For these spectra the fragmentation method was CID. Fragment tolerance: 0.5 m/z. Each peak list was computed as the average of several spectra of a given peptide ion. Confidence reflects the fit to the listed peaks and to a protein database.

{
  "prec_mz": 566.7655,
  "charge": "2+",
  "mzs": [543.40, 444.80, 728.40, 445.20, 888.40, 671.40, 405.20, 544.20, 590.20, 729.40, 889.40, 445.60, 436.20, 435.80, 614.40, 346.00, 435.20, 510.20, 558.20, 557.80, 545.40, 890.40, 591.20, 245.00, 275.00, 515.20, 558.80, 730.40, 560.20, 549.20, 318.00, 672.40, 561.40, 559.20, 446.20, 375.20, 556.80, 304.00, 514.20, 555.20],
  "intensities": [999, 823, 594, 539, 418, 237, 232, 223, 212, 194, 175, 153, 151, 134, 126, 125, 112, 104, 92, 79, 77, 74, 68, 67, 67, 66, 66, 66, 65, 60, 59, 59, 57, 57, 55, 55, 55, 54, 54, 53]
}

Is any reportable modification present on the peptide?
Yes, it carries carbamidomethylation on C3.

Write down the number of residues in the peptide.
The peptide is 11 residues long.

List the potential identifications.
#1 LMC[+57.0215]GGAPAAER (99%)

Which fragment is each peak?
375.20 y3
405.20 b3
435.80 y9-H2O^2
444.80 y9^2
510.20 y10^2
543.40 y5
557.80 parent-H2O^2
590.20 b6
591.20 b6 M+1
614.40 y6
671.40 y7
672.40 y7 M+1
728.40 y8
729.40 y8 M+1
888.40 y9
889.40 y9 M+1